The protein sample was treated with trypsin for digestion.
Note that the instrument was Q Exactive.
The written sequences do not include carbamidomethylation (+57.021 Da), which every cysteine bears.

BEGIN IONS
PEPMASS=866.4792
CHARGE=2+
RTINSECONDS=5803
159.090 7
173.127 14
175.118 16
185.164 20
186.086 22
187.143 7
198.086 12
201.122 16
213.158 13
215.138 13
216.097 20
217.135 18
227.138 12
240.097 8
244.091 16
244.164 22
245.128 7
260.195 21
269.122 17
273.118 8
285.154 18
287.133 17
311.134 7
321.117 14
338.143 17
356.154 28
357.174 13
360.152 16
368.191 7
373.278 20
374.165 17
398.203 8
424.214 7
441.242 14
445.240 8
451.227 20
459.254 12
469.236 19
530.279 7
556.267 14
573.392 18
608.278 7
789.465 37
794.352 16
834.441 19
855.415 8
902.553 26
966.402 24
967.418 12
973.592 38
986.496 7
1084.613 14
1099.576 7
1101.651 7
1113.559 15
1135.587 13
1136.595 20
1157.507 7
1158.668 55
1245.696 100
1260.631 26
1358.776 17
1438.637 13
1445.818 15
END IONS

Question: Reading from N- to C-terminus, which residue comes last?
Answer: K, that is, lysine.

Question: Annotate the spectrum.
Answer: SL-CO internal (173.127); b3 (186.086); IT-CO internal (187.143); GGT-H2O internal (198.086); SL internal (201.122); IT internal (215.138); GGT internal (216.097); y2 (260.195); b4-H2O (269.122); SGQ internal (273.118); b4 (287.133); b5-H2O (356.154); y3 (373.278); b5 (374.165); b6-H2O (469.236); b7-H2O (556.267); y5 (573.392); y7 (789.465); y8 (902.553); y9 (973.592); y10-NH3 (1084.613); y10 (1101.651); y11 (1158.668); y12 (1245.696); y13 (1358.776); y14 (1445.818)

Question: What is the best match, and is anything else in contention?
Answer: AGGTSLSGQAITDSILLK, secure

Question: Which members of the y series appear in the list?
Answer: y2, y3, y5, y7, y8, y9, y10, y11, y12, y13 and y14.

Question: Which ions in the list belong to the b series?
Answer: b3, b4 and b5.

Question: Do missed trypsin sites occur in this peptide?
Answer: No missed cleavages.